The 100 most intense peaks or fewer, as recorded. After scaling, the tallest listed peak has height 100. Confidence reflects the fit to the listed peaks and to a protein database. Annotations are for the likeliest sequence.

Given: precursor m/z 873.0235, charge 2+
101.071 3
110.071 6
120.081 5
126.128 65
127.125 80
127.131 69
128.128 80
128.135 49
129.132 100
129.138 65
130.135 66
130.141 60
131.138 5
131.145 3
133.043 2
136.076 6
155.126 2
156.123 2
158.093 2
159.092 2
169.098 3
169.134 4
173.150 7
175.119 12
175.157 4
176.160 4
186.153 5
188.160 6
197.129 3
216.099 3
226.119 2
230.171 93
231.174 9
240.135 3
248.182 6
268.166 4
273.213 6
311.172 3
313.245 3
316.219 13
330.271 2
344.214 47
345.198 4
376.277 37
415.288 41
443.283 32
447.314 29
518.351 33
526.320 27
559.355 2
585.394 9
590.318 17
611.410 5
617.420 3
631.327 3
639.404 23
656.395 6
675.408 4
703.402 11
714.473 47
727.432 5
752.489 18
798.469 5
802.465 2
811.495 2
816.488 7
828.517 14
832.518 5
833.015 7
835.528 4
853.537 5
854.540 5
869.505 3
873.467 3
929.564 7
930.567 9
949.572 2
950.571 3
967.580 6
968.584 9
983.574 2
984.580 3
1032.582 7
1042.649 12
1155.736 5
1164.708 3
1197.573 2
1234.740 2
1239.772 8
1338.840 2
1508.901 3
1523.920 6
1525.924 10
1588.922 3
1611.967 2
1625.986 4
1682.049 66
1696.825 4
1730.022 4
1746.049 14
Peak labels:
376.277  y_1 +K[TMT6plex]
447.314  y_2 +A
518.351  y_3 +A
617.420  y_4 +V
714.473  y_5 +P
828.517  y_6 +N
929.564  y_7 +T
1042.649  y_8 +L
1155.736  y_9 +I
344.214  b_1 +[TMT6plex]-N
443.283  b_2 +V
590.318  b_3 +M[Oxidation]
703.402  b_4 +I
816.488  b_5 +L
811.495  y_6-NH3
526.320  b_3-CH4SO
639.404  b_4-CH4SO
752.489  b_5-CH4SO
853.537  b_6-CH4SO
967.580  b_7-CH4SO
1234.740  b_10-CH4SO
316.219  a_1
415.288  a_2
675.408  a_4
169.134  int(PV-CO)
197.129  int(PV)
216.099  int(TN)
268.166  int(PVA)
311.172  int(NPV)
230.171  cleaved tag
126.128  reporter ion
127.125  reporter ion
127.131  reporter ion
128.128  reporter ion
128.135  reporter ion
129.132  reporter ion
129.138  reporter ion
130.135  reporter ion
130.141  reporter ion
131.138  reporter ion
131.145  reporter ion
231.174  cleaved tag 13C
Top candidate: [TMT6plex]-NVM[Oxidation]ILTNPVAAK[TMT6plex]
Match confidence: very high, 99%
Not ruled out: none
Modified residues: a TMT 6/10/11-plex tag on the N-terminus, oxidation on M3 and a TMT 6/10/11-plex tag on K12
Formula: C72[13C]8H139N17[15N]2O21S
Calculated monoisotopic mass: 1744.0323 Da
Precursor error: +0.1 ppm
Explained intensity: 78%
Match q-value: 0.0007
Protein: Testin (TES, Q9UGI8)
Protein positions: 90-101
Species: Homo sapiens
Order not shown by the fragments: none

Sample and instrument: The biological material was derived from Homo sapiens. Experimental condition: strain: iPSC line with NKX2-1 GFP and SFTPC tdTomato reporters; material: iPSC-derived alveolar epithelial type 2 cells; genotype: doxycycline-inducible KRAS G12D in AAVS1; extract: whole proteome; tmt mix: doxycycline vs vehicle. Digestion: trypsin. Run on Q Exactive HF-X. Fragment m/z values are singly charged equivalents where a charge could be assigned, and as recorded otherwise.